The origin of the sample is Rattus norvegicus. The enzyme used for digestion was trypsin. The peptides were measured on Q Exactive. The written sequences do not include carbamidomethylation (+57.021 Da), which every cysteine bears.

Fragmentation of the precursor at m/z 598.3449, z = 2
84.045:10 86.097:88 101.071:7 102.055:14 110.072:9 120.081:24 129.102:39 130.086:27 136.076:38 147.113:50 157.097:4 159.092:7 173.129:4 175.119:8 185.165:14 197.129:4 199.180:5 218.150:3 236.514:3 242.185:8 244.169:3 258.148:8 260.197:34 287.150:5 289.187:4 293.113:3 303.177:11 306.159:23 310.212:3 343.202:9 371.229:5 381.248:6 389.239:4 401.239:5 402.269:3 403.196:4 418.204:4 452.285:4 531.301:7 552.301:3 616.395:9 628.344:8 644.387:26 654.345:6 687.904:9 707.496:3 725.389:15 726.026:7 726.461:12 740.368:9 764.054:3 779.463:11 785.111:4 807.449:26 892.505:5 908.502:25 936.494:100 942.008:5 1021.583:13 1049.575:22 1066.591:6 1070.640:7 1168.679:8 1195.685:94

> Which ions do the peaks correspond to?
147.113: y1, 260.197: y2, 389.239: y3, 552.301: y4, 892.505: y7, 531.301: b4, 644.387: b5, 807.449: b6, 936.494: b7, 1049.575: b8, 129.102: y1-H2O, 130.086: y1-NH3, 242.185: y2-H2O, 371.229: y3-H2O, 287.150: b2-NH3, 616.395: a5, 908.502: a7, 1021.583: a8, 1195.685: parent, 293.113: internal YE, 84.045: imm(E-H2O), 86.097: imm(L/I), 102.055: imm(E), 120.081: imm(F), 136.076: imm(Y)

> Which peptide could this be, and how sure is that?
FRLNLYELK
How sure: 0.99
Lower-ranked matches: none

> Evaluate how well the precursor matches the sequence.
The mass error is -0.7 ppm, as the calculated m/z is 598.3453.